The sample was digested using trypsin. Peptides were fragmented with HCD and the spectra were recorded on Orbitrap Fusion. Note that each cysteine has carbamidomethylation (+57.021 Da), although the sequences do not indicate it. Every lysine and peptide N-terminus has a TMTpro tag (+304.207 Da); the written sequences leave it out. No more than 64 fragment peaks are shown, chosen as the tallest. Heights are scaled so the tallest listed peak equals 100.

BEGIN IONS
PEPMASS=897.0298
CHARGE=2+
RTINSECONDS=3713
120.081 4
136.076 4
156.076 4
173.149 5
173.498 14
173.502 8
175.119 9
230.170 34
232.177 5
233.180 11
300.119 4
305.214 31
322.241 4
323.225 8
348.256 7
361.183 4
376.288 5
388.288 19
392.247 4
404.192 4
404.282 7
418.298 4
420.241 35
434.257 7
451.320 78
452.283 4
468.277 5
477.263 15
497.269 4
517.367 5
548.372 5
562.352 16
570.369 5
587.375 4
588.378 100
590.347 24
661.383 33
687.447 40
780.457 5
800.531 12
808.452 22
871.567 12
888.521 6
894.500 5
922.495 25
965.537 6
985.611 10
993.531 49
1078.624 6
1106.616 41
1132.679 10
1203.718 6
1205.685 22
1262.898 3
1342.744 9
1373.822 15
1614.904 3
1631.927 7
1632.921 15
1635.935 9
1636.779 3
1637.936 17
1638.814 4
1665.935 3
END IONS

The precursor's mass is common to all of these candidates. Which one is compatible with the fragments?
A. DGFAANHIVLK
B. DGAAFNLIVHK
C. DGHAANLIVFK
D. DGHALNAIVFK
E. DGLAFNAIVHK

The answer is DGLAFNAIVHK, option E.

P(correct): 99%
Explained peaks: 120.081 is immonium F | 305.214 is cleaved tag | 392.247 is a(1) | 404.192 is int AFNA | 420.241 is b(1) | 451.320 is y(1) | 477.263 is b(2) | 562.352 is a(3) | 570.369 is y(2)-18 | 588.378 is y(2) | 590.347 is b(3) | 661.383 is b(4) | 687.447 is y(3) | 780.457 is a(5) | 800.531 is y(4) | 808.452 is b(5) | 871.567 is y(5) | 888.521 is parent-17^2 | 894.500 is a(6) | 922.495 is b(6) | 965.537 is a(7) | 985.611 is y(6) | 993.531 is b(7) | 1078.624 is a(8) | 1106.616 is b(8) | 1132.679 is y(7) | 1203.718 is y(8) | 1205.685 is b(9) | 1342.744 is b(10) | 1373.822 is y(10)